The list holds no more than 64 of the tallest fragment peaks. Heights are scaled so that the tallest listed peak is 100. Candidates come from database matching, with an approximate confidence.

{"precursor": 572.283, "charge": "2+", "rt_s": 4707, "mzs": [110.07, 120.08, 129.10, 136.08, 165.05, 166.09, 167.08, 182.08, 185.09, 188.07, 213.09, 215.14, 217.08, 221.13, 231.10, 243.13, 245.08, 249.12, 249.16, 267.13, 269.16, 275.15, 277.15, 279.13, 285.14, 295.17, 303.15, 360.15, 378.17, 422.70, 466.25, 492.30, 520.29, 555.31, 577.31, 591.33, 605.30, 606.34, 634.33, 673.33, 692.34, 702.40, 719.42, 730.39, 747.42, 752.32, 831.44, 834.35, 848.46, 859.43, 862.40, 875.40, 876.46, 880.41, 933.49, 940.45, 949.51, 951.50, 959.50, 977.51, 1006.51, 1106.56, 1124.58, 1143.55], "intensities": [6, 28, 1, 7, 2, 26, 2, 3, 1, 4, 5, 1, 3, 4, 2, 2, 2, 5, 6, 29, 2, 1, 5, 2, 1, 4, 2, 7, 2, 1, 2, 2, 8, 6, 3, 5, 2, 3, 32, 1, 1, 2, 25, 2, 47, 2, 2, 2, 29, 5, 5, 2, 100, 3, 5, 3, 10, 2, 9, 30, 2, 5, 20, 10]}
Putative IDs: {"HFDFIQSHI": "85%"}
Bonds covered: 3 of 8
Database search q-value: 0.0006
Protein: Cytoplasmic dynein 1 light intermediate chain 1 (DYNC1LI1, Q9Y6G9)
Protein positions: 263-271
Precursor neutral mass: 1142.551 Da
Order not fixed by the main ion series: D3-S7, H8-I9
Peak annotations: {"110.07": "imm. H", "120.08": "imm. F", "269.16": "y2", "285.14": "b2", "859.43": "y7", "875.40": "b7", "1006.51": "y8", "1143.55": "p"}
Probably mixed in: RYTVGGLETF [z=2] - y1 166.09, y2 267.13, b4 520.29, b5 577.31, b6 634.33, b7 747.42, b8 876.46, b9 977.51

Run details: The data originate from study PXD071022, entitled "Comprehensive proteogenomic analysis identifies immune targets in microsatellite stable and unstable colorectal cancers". The sample was obtained from Homo sapiens. Conditions of this sample: material: primary tumor tissue (sigmoid colon); clinical group: colon adenocarcinoma; extract: HLA class I peptides (W6/32 immunoprecipitation). The peptides under study were measured in the absence of a protease digestion step. Recorded on Orbitrap Ascend.